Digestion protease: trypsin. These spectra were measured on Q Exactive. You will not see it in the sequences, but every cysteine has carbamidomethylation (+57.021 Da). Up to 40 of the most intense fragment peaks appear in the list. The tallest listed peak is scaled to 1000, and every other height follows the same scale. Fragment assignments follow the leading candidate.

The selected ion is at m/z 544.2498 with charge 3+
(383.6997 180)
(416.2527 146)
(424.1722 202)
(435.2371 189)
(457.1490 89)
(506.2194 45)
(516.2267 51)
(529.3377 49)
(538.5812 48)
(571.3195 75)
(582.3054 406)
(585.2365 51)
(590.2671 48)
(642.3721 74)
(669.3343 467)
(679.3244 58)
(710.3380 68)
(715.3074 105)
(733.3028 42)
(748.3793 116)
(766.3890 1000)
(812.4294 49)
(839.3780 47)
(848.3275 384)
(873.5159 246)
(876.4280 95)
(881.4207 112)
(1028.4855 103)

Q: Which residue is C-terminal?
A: The residue is arginine (R).

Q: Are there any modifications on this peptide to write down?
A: No.

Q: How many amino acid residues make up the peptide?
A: A total of 13 residues.

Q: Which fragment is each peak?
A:
435.2371  y3 +YPR
582.3054  y4 +F
669.3343  y5 +S
766.3890  y6 +P
383.6997  y6++
881.4207  y7 +D
1028.4855  y8 +F
748.3793  y6-H2O
457.1490  b4-H2O
733.3028  b6-NH3
848.3275  b7-NH3
424.1722  b7-H2O++
538.5812  p-NH3+++

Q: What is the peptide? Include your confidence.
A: {"QACDKFDPSFYPR": 0.99}